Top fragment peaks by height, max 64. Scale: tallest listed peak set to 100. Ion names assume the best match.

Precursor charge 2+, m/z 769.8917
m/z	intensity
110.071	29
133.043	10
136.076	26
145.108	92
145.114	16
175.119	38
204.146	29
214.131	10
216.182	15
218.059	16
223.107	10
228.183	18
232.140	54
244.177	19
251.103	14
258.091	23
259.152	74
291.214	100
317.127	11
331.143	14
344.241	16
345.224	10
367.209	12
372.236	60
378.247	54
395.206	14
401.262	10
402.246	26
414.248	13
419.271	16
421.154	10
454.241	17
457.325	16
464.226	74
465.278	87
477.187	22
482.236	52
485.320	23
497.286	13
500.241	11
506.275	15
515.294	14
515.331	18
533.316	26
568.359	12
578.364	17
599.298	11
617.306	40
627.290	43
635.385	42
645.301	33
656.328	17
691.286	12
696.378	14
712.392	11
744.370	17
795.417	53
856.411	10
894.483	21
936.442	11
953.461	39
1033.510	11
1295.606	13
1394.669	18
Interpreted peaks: 133.043 is Imm-C(cam); 136.076 is Imm-Y; 145.108 is intact tag; 204.146 is a(1); 218.059 is int(C[+57.0215]G); 223.107 is int(YS-CO); 232.140 is b(1); 251.103 is int(YS); 291.214 is y(1); 317.127 is int(VC[+57.0215]G); 331.143 is int(C[+57.0215]GI); 367.209 is a(2); 378.247 is y(2); 395.206 is b(2); 454.241 is a(3); 464.226 is b(3)-H2O; 465.278 is y(3); 482.236 is b(3); 578.364 is y(4); 617.306 is a(4); 627.290 is b(4)-H2O; 635.385 is y(5); 645.301 is b(4); 744.370 is b(5); 795.417 is y(6); 894.483 is y(7)
Sequence: [+144.1021]-SYSYVC[+57.0215]GISSK[+144.1021] (0.99)
Precursor mass error: -0.1 ppm; Bond coverage: 10 of 10; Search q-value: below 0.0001; Protein: GMP synthase [glutamine-hydrolyzing] (Gmps, Q3THK7); Protein positions: 525-535; Species: Mus musculus; Precursor neutral mass: 1537.769 Da; Order not shown by the fragments: none

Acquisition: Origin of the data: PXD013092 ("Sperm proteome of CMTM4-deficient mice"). The specimen is from Mus musculus. Pooled sperm proteins reduced with DTT, alkylated with iodoacetamide, trypsin digested overnight, iTRAQ labelled; analysed on a Q Exactive. Sample details: material: sperm; itraq mix: Cmtm4 knockout and wild type. Enzyme used for proteolysis: trypsin. Measured on Q Exactive.